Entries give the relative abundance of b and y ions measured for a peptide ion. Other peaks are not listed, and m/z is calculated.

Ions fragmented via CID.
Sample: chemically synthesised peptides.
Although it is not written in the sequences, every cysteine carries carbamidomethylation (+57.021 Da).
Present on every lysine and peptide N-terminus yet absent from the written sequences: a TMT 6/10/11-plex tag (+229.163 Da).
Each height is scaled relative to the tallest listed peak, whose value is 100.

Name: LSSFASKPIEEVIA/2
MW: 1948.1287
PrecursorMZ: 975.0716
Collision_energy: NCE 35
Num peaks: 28
343.254 4 b1+
430.286 3 b2+
517.318 3 b3+
560.293 1 y5+
590.361 13 b7++
638.887 2 b8++
643.382 2 y10++
664.387 5 b4+
673.377 1 y6+
695.429 13 b9++
716.916 2 y11++
735.424 6 b5+
760.432 24 y12++
770.429 4 y7+
803.948 1 y13++
822.456 3 b6+
824.472 96 b11++
874.006 70 b12++
930.548 100 b13++
1127.687 2 y8+
1179.714 13 b7+
1214.719 3 y9+
1285.756 3 y10+
1389.851 1 b9+
1432.825 2 y11+
1518.893 2 b10+
1519.857 2 y12+
1606.889 3 y13+

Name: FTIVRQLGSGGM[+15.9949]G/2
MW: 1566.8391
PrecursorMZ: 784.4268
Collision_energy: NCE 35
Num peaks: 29
280.096 1 y3+
337.118 3 y4+
377.239 31 b1+
424.150 10 y5+
478.286 26 b2+
481.171 10 y6+
487.803 15 b6++
544.345 19 b7++
572.856 22 b8++
591.370 35 b3+
594.255 13 y7+
596.311 3 y12++
616.372 32 b9++
644.882 31 b10++
673.393 57 b11++
690.439 44 b4+
722.314 9 y8+
746.911 100 b12++
846.540 22 b5+
878.415 25 y9+
974.598 10 b6+
977.483 26 y10+
1087.682 47 b7+
1090.567 18 y11+
1144.704 16 b8+
1191.615 43 y12+
1231.736 10 b9+
1288.757 4 b10+
1345.779 13 b11+

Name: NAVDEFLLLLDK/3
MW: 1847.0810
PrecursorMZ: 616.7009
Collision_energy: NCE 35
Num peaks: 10
376.276 45 y1+
415.781 4 y5++
491.303 100 y2+
545.857 2 y7++
604.387 45 y3+
717.471 11 y4+
830.555 2 y5+
905.457 5 b6+
1018.541 11 b7+
1131.625 5 b8+

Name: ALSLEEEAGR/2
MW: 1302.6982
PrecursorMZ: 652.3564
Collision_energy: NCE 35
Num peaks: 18
232.140 2 y2+
301.207 46 b1+
303.178 66 y3+
414.291 48 b2+
432.220 58 y4+
501.323 40 b3+
502.256 5 y9++
561.263 71 y5+
614.407 39 b4+
690.305 17 y6+
743.450 100 b5+
803.389 22 y7+
872.493 84 b6+
890.421 65 y8+
1001.535 93 b7+
1003.505 57 y9+
1072.572 26 b8+
1129.594 23 b9+

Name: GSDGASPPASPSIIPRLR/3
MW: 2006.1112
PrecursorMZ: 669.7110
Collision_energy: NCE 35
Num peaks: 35
271.182 6 y4++
287.192 2 b1+
288.203 2 y2+
327.724 3 y5++
374.224 3 b2+
384.266 3 y6++
476.309 56 y8++
489.251 82 b3+
519.825 34 y9++
541.357 28 y4+
546.272 7 b4+
555.343 4 y10++
603.870 9 y11++
617.309 23 b5+
652.396 49 y12++
654.441 25 y5+
695.912 7 y13++
704.341 100 b6+
731.430 3 y14++
759.941 90 y15++
767.525 5 y6+
801.394 2 b7+
817.455 3 y16++
854.557 6 y7+
860.971 19 y17++
898.447 1 b8+
917.007 23 b17++
951.610 40 y8+
969.484 14 b9+
1038.642 14 y9+
1056.516 19 b10+
1109.679 3 y10+
1206.732 8 y11+
1353.685 1 b13+
1466.769 2 b14+

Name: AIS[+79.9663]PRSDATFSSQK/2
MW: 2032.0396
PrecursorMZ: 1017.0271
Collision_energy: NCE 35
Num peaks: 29
301.207 5 b1+
376.276 27 y1+
414.291 10 b2+
504.334 7 y2+
518.755 2 b7++
581.290 2 b3+
591.366 9 y3+
600.309 1 y9++
604.797 2 b9++
678.398 16 y4+
726.886 21 y11++
810.385 12 y12++
825.467 11 y5+
829.393 31 b13++
834.444 9 b5+
866.927 10 y13++
921.476 4 b6+
926.514 16 y6+
997.552 78 y7+
1036.503 41 b7+
1107.540 7 b8+
1112.578 6 y8+
1199.611 12 y9+
1208.587 1 b9+
1355.712 6 y10+
1452.764 100 y11+
1619.763 7 y12+
1657.778 7 b13+
1732.847 2 y13+